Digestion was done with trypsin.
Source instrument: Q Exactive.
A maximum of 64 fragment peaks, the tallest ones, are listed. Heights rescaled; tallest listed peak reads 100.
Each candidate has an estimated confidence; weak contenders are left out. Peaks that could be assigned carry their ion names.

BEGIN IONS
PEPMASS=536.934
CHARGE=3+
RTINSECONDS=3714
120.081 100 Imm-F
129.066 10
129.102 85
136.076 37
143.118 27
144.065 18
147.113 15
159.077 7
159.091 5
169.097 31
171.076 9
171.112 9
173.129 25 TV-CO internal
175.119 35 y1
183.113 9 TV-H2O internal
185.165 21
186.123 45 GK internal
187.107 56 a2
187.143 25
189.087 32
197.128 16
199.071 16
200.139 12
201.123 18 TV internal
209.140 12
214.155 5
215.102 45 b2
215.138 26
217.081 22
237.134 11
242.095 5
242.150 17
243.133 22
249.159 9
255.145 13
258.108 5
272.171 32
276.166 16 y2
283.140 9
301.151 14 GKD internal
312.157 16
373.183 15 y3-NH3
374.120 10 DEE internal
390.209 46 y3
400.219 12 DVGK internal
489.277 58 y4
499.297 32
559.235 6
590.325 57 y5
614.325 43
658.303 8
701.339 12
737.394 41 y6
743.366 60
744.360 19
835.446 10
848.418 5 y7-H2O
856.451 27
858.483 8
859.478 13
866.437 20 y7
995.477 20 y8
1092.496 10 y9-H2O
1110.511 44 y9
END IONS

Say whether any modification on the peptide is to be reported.
None.

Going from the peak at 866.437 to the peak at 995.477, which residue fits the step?
Between the peaks lies a gap of 129.040, matching glutamate (E), for which the residue mass is 129.043.

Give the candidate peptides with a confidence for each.
- VDVGKDEEFTVNTR | very high

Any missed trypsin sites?
No cut occurred after K5, so the count is 1.

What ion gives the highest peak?
m/z 120.081 = Imm-F; the immonium ion of phenylalanine.

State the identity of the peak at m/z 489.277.
The ion at m/z 489.277 is y4, corresponding to the last 4 residues (VNTR), charge 1+.